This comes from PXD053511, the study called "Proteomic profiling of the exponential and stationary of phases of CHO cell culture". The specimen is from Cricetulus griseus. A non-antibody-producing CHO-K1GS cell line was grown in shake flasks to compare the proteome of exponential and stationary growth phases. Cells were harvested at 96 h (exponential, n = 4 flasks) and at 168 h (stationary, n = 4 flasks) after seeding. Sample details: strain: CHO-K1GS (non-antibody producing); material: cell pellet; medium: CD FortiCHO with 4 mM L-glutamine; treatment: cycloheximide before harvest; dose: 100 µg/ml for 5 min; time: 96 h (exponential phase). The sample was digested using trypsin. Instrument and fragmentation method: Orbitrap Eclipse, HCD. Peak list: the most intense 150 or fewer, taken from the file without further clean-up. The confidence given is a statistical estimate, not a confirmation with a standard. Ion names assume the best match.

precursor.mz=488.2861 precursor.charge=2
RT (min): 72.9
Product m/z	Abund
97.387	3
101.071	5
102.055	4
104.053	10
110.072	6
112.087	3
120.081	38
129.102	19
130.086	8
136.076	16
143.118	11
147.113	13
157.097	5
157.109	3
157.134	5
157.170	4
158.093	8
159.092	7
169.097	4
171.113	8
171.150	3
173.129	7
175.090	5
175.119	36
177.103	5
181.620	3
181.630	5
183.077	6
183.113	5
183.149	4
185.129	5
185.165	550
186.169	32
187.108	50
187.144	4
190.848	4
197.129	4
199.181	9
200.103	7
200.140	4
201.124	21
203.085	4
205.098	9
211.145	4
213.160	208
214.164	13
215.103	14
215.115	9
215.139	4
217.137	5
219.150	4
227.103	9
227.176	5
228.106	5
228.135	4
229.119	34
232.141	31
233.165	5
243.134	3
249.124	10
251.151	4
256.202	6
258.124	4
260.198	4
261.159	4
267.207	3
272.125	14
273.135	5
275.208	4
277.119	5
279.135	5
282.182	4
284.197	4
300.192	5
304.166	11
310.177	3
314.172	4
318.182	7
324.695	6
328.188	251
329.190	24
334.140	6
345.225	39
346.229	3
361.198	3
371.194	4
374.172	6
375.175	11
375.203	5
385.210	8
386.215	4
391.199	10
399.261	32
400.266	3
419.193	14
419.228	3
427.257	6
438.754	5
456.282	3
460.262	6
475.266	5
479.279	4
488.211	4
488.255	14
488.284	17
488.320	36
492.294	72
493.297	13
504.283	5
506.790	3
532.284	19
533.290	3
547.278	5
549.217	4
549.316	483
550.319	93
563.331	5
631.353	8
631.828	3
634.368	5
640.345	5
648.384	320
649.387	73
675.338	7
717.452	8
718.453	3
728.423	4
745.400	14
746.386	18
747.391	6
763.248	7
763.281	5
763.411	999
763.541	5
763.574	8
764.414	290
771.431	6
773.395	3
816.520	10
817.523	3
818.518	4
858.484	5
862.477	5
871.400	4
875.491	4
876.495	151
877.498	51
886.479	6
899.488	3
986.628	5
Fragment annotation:
112.087  imm. R-NH3
120.081  imm. F
129.102  internal VG-CO
143.118  internal LG-CO
157.097  internal VG
157.109  y1-H2O
158.093  y1-NH3
171.113  internal LG
175.119  y1
177.103  internal GF-CO
185.165  a2
186.169  a2 isotope
187.108  internal DV-CO
201.124  internal LD-CO
205.098  internal GF
213.160  b2
214.164  b2 isotope
215.103  internal DV
215.115  y2-NH3
229.119  internal LD
232.141  y2
233.165  internal FL-CO
261.159  internal FL
272.125  internal DVG
300.192  a3
304.166  internal VGF
310.177  b3-H2O
318.182  internal GFL
324.695  y6 2+
328.188  b3
329.190  b3 isotope
345.225  y3
346.229  y3 isotope
375.203  internal GFLG
385.210  internal LDVG
386.215  internal LDVG isotope
399.261  a4
400.266  a4 isotope
419.193  internal DVGF
427.257  b4
438.754  y8 2+
475.266  y4-NH3
479.279  p-H2O 2+
488.284  p 2+
492.294  y4
493.297  y4 isotope
532.284  y5-NH3
533.290  y5-NH3 isotope
549.316  y5
550.319  y5 isotope
648.384  y6
649.387  y6 isotope
745.400  y7-H2O
746.386  y7-NH3
747.391  y7-NH3 isotope
763.411  y7
764.414  y7 isotope
858.484  y8-H2O
876.495  y8
877.498  y8 isotope
Possible identities:
1. VLDVGFLGR	near certain
Mods: none
Cleavages seen: 8 of 8
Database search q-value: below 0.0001
Measured neutral mass: 974.558 Da